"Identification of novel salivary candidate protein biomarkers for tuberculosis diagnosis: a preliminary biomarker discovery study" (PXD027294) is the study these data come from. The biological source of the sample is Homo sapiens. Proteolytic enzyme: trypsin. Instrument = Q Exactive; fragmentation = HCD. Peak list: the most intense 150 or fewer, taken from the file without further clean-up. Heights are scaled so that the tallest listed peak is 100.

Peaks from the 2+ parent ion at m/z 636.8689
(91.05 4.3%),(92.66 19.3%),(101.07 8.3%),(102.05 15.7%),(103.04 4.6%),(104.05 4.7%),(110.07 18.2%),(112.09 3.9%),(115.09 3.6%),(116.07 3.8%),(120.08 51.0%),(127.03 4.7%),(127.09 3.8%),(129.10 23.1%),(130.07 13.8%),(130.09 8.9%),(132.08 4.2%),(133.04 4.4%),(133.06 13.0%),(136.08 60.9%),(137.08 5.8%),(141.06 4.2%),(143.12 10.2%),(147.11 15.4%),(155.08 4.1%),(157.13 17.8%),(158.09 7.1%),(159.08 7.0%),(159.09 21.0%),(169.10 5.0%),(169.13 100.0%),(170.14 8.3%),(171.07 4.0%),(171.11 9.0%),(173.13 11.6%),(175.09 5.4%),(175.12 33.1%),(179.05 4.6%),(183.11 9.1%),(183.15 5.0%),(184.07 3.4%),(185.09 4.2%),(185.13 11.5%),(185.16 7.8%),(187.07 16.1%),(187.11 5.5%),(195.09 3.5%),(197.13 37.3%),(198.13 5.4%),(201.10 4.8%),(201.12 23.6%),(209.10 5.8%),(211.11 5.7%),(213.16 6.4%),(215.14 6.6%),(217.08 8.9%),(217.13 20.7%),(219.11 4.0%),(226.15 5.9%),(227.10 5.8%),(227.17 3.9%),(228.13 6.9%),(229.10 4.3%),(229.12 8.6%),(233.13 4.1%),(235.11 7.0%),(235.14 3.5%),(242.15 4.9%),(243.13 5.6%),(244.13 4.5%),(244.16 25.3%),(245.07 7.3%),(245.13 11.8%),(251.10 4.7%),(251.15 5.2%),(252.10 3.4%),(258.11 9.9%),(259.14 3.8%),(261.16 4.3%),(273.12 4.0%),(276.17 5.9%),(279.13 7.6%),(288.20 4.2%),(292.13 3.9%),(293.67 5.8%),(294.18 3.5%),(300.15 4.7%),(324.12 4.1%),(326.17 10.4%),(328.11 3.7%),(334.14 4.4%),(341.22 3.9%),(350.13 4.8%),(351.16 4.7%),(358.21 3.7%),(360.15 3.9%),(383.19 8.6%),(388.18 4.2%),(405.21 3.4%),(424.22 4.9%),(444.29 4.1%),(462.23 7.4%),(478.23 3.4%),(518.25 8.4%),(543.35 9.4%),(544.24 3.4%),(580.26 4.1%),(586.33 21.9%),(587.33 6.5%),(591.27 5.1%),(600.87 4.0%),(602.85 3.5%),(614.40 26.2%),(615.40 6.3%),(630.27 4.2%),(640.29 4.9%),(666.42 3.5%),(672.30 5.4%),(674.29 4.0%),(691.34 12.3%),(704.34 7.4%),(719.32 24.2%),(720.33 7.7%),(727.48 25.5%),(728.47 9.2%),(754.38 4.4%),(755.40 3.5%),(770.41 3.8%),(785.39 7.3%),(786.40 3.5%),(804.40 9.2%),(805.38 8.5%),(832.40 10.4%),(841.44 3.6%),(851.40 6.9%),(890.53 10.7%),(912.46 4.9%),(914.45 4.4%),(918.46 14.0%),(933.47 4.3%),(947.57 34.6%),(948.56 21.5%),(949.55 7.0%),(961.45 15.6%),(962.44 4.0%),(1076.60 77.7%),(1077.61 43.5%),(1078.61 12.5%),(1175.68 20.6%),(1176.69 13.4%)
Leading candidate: PVEGYLAVAVVR, 99%
Mods: none; Elemental formula: C59H97N15O16; Calculated mass: 1271.7238 Da; Precursor mass error: -0.4 ppm; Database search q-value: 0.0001; Order not fixed by the main ion series: A9-V11
Fragment matches: 102.05 is E immonium | 112.09 is R-NH3 immonium | 136.08 is Y immonium | 137.08 is Y immonium iso1 | 158.09 is y1-NH3 | 169.13 is a2 | 170.14 is a2 iso1 | 175.12 is y1 | 197.13 is b2 | 198.13 is b2 iso1 | 242.15 is internal-AVA | 326.17 is b3 | 341.22 is internal-AVAV | 350.13 is internal-EGY | 383.19 is b4 | 405.21 is internal-GYLA | 444.29 is y4 | 543.35 is y5 | 614.40 is y6 | 615.40 is y6 iso1 | 727.48 is y7 | 728.47 is y7 iso1 | 947.57 is y9 | 948.56 is y9 iso1 | 1076.60 is y10 | 1077.61 is y10 iso1 | 1078.61 is y10 iso2 | 1175.68 is y11 | 1176.69 is y11 iso1